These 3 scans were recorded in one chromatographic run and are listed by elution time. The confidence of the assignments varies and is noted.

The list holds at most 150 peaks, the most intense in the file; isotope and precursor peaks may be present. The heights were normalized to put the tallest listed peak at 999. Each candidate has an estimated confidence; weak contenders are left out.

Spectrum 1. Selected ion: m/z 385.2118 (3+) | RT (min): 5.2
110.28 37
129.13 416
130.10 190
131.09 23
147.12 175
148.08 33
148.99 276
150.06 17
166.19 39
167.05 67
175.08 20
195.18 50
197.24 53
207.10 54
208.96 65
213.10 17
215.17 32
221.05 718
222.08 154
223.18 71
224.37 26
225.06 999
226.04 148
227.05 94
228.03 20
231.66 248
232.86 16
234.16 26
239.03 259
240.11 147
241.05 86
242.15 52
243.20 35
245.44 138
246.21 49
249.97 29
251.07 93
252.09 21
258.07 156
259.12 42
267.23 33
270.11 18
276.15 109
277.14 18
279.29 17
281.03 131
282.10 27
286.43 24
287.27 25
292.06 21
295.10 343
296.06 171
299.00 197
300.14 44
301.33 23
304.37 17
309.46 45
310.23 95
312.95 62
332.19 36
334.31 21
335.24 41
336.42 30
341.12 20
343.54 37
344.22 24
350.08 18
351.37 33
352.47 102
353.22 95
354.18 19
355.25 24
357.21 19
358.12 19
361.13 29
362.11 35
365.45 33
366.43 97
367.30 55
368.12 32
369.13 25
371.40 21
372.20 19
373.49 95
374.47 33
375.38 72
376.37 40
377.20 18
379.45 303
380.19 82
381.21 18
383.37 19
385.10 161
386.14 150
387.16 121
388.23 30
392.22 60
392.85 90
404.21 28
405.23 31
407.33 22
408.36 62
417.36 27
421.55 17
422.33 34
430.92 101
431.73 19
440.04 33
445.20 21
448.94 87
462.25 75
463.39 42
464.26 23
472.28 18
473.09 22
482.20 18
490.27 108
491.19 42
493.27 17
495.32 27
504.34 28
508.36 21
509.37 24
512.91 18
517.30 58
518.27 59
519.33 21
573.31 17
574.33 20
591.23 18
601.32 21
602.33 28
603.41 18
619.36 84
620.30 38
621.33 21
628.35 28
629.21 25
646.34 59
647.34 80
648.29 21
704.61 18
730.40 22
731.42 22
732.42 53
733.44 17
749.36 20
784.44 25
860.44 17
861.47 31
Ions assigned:
ion	m/z
y1-H2O or b2^2	129.13
y1	147.12
y2-H2O	258.07
y2	276.15
b6-H2O^2	366.43
precursor-H2O^3	379.45
y6^2	392.85
y3	405.23
b7-H2O^2	430.92
y4	518.27
y4+i	519.33
y5	647.34
y5+i	648.29
b6	749.36
y6	784.44
Putative peptide: QKLHELQ[+0.9840]EK (0.80); alternatively Q[+0.9840]KLHELQEK (0.10)
From protein: Apolipoprotein A-I (APOA1, P02647)
Species: Homo sapiens

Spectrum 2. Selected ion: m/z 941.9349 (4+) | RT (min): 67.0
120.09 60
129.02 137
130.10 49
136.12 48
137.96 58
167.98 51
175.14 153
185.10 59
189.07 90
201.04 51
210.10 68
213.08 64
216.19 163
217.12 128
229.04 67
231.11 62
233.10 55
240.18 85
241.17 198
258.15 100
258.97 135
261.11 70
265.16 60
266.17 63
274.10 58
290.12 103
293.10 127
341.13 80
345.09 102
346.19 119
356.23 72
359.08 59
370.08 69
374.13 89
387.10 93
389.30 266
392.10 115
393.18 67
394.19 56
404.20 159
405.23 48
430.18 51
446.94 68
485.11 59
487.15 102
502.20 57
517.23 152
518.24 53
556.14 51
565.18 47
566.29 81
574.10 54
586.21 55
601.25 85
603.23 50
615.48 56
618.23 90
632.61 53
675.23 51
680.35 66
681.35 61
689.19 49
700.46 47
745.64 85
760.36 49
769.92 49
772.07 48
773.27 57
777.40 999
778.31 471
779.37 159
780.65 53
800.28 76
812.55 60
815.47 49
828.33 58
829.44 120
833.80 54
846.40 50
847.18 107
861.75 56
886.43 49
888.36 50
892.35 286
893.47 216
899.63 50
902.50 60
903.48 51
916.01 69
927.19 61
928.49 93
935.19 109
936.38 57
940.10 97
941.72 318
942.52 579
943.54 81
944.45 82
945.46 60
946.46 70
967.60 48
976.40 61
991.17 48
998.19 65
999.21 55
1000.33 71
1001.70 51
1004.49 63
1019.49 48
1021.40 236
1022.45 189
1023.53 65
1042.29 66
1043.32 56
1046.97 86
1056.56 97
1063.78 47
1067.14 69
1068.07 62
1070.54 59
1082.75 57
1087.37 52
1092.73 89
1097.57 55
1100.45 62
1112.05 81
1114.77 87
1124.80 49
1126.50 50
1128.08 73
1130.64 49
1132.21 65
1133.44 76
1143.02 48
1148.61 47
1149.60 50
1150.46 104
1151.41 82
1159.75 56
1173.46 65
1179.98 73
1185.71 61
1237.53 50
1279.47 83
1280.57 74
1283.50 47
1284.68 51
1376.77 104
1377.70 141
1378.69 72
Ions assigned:
ion	m/z
imm Y	136.12
y1	175.14
b2	216.19
y2	290.12
b3	345.09
y3-NH3	387.10
y6^2	389.30
y3	404.20
y3+i	405.23
y4	517.23
y4+i	518.24
b6-NH3	601.25
b6	618.23
y5	680.35
y6	777.40
y6+i	778.31
b8-H2O	828.33
b8	846.40
y7	892.35
b9-NH3	928.49
y8-NH3	1004.49
y8	1021.40
y8+i	1022.45
b21^2	1114.77
y9-NH3	1133.44
y9	1150.46
y9+i	1151.41
y10	1279.47
y10+i	1280.57
Putative peptide: SQETGDLDVGGLQETDKIIEVEEEQ[+0.9840]EDPYLNDR (0.70); alternatively SQ[+0.9840]ETGDLDVGGLQETDKIIEVEEEQEDPYLNDR (0.15)
From protein: Fibulin-1 (FBLN1, P23142)
Species: Homo sapiens

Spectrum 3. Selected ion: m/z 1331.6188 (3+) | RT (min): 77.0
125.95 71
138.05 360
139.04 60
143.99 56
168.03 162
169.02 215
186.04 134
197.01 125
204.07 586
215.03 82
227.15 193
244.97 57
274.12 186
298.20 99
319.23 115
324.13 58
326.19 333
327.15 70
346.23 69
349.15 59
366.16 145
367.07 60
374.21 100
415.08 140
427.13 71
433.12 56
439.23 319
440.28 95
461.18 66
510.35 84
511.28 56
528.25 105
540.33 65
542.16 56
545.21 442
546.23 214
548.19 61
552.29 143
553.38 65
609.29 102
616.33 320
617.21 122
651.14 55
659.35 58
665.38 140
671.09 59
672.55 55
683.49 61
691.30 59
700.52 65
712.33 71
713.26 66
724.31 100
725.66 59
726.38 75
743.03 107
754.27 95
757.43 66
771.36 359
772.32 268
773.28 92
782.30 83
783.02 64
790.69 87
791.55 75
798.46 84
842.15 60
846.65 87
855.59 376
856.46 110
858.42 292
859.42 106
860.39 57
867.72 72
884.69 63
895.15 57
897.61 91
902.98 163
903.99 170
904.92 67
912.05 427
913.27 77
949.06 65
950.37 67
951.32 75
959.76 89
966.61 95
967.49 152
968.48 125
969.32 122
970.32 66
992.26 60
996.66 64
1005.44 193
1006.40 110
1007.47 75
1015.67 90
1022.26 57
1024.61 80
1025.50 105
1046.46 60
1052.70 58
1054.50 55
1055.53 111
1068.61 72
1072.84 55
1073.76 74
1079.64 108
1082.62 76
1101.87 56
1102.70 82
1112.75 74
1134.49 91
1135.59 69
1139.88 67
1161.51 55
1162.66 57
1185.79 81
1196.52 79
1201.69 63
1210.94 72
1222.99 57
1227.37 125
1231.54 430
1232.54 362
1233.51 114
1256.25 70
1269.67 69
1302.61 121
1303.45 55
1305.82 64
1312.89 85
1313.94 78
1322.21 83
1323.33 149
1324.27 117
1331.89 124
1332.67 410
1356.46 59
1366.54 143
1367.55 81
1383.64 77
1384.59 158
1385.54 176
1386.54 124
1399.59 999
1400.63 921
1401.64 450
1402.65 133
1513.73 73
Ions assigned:
ion	m/z
y3	319.23
b3	366.16
y5	545.21
y5+i	546.23
b5	609.29
y11^2	616.33
b6	724.31
y7	771.36
b16^2	855.59
y8	858.42
y8+i	859.42
b17^2	912.05
b8-NH3	950.37
b8	967.49
y9	1005.44
y9+i	1006.40
b9	1054.50
b20^2	1068.61
y10	1134.49
y10+i	1135.59
y11	1231.54
y11+i	1232.54
y12	1302.61
y12+i	1303.45
b13-H2O	1366.54
b13-H2O+i	1367.55
b13 or y26^2	1384.59
y13	1399.59
y13+i	1400.63
y29^2	1513.73
Putative peptide: LHDNQ[+0.9840]N[+0.9840]GWSGDSAPVELILSDETLPAPEFSPEPESGR (0.55); alternatively LHDN[+0.9840]QN[+0.9840]GWSGDSAPVELILSDETLPAPEFSPEPESGR (0.45)
From protein: Alpha-1B-glycoprotein (A1BG, P04217)
Species: Homo sapiens

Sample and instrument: In terms of species, the sample is from Homo sapiens. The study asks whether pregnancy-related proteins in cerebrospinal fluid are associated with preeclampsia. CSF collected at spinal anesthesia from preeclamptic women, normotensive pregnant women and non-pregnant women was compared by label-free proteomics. The sample: material: cerebrospinal fluid; clinical group: non-pregnant. Proteins were digested with trypsin. The spectra come from Orbitrap Fusion Lumos, and fragmentation was by HCD. Fragment m/z values are accurate only to about 0.5.